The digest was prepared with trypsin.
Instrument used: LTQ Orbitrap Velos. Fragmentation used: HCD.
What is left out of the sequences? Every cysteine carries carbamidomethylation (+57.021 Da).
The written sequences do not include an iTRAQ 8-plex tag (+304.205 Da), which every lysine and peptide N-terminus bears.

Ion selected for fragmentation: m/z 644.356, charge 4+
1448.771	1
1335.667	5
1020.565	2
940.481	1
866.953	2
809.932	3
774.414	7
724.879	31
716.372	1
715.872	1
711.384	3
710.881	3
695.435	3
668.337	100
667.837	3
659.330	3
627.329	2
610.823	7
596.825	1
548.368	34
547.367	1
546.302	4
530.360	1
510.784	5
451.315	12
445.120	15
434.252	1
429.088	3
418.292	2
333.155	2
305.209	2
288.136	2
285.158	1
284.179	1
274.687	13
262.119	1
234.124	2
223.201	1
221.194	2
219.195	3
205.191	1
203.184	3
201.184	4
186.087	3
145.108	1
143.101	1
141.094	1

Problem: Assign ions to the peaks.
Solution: 451.315: y1; 548.368: y2; 274.687: y2^2+; 695.435: y3; 434.252: b1; 1020.565: b6; 510.784: b6^2+; 546.302: b7^2+; 610.823: b8^2+; 1335.667: b9; 668.337: b9^2+; 724.879: b10^2+; 774.414: b11^2+; 809.932: b12^2+; 866.953: b13^2+; 940.481: b14^2+; 530.360: y2-H2O; 659.330: b9-H2O^2+; 715.872: b10-H2O^2+; 716.372: b10-NH3^2+; 186.087: internal AN; 234.124: internal NF-CO; 262.119: internal NF; 285.158: internal VAN; 333.155: internal ANF; 305.209: tag ion

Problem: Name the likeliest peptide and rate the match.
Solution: ERITSEAEDLVANFFPK (confident, 99%)

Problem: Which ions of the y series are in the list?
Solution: y1, y2 and y3.

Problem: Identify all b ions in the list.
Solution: b1, b6, b7, b8, b9, b10, b11, b12, b13 and b14.

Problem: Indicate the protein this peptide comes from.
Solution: Proteasome activator complex subunit 3 (Psme3, F7EVD4, Rattus norvegicus), residues 54 to 70; number of other genes with the same peptide: 1.

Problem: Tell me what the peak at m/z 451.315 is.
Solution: m/z 451.315 is identified as y1, representing the last residue (K), charge 1+.